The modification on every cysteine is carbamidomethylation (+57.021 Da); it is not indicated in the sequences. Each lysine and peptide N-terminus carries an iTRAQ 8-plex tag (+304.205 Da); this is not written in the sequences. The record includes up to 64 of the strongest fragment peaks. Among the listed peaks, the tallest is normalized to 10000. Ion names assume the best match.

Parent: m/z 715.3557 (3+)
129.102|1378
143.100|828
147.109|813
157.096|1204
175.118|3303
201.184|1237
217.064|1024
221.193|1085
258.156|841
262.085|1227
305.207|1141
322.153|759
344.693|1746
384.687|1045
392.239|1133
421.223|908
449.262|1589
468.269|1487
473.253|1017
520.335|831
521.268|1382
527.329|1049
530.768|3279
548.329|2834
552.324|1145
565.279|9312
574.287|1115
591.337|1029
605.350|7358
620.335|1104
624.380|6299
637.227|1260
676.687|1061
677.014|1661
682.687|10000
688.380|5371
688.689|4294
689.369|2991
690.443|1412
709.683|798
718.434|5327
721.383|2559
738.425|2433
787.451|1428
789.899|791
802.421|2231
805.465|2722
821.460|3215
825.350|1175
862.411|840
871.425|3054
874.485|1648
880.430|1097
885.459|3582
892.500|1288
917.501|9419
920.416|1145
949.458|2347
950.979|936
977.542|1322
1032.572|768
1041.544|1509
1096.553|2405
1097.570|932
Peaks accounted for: {"y1": 175.118, "y2-CH4SO": 258.156, "intact tag": 305.207, "y2": 322.153, "y6 2+": 344.693, "b1": 392.239, "y3": 421.223, "b2": 449.262, "a3": 520.335, "y5-CH4SO": 527.329, "b3": 548.329, "y5-NH3": 574.287, "y5": 591.337, "b4": 605.350, "y6-CH4SO": 624.380, "y6": 688.380, "a5": 690.443, "prec-NH3 3+": 709.683, "b5": 718.434, "y7-CH4SO": 738.425, "b6-H2O": 787.451, "y7": 802.421, "b6": 805.465, "b7-H2O": 874.485, "y8-CH4SO": 885.459, "b7": 892.500, "y8": 949.458, "b9-CH4SO": 1032.572, "y10-CH4SO": 1041.544, "b9": 1096.553, "b9 isotope": 1097.570}
Potential peptides:
- SGVGISSM(ox)GVM(ox)NPGLVM(ox)R	0.90
Mods: oxidation on M8, oxidation on M11 and oxidation on M17; Formula: C81[13C]7H154N25[15N]O29S3; Calculated mass: 2143.0742 Da; Precursor error: -13.5 ppm; Explained intensity: 47%; Bonds covered: 15 of 17; Observed mass: 2143.045 Da; Stretches of unproven order: M8-G9, G14-L15

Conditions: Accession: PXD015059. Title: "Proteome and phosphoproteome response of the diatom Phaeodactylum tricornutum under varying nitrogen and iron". The analysed material came from Phaeodactylum tricornutum. Sample details: material: cells; fraction: fraction 2. Instrument | LTQ Orbitrap Velos.